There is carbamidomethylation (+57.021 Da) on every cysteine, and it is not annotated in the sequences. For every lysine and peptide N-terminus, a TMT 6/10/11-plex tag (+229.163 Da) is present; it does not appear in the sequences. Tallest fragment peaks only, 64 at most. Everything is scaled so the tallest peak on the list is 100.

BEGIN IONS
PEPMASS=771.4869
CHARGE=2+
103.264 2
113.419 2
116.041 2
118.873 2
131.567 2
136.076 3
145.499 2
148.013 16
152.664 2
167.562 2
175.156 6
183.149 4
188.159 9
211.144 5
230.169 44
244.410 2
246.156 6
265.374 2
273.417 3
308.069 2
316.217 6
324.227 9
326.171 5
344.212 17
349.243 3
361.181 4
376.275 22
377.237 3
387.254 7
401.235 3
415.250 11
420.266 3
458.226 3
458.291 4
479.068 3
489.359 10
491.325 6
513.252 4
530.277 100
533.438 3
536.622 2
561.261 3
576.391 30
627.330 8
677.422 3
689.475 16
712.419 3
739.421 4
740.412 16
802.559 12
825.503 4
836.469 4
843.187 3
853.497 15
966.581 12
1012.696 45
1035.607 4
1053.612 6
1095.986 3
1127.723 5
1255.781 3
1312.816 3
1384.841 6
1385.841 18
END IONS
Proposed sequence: NADPILISLK
P(correct): 99%
Chemical formula: C65[13C]8H126N14[15N]2O19
Monoisotopic mass: 1540.9594 Da
Mass error: -0.1 ppm
Intensity explained: 75%
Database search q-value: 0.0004
Protein match: Coronin-1C (Coro1c, Q9WUM4)
Residues: 382-391
Taxon: Mus musculus
Observed mass: 1540.959 Da
Fragment annotation:
- internal PI-CO, 183.149
- internal PI, 211.144
- intact tag, 230.169
- a1+, 316.217
- internal PIL, 324.227
- internal DPI, 326.171
- b1+, 344.212
- y1+, 376.275
- a2+, 387.254
- b2+, 415.250
- y2+, 489.359
- b3-NH3+, 513.252
- b3+, 530.277
- y3+, 576.391
- b4+, 627.330
- y4+, 689.475
- a5+, 712.419
- b5+, 740.412
- y5+, 802.559
- a6+, 825.503
- b6-NH3+, 836.469
- b6+, 853.497
- b7+, 966.581
- y7+, 1012.696
- b8-H2O+, 1035.607
- b8+, 1053.612
- y8+, 1127.723

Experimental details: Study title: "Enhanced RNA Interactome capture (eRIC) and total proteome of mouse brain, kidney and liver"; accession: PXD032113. Derived from Mus musculus. Ex vivo enhanced RNA interactome capture (eRIC) was used to define the RNA-bound proteomes of mouse brain, kidney and liver, comparing UV-crosslinked organ cryosections with non-crosslinked controls and with the total proteome input. Organ cryosections UV-crosslinked (254 nm) or not, lysed, poly(A) RNPs captured on LNA2.T beads and RNase-eluted; SP3 digestion, TMT10plex labelling, high-pH fractionation; nano-LC C18 on Orbitrap Fusion Lumos, positive DDA. The sample: strain: C57BL/6J; genotype: wild type. The sample was digested using trypsin. Instrument = Orbitrap Fusion Lumos.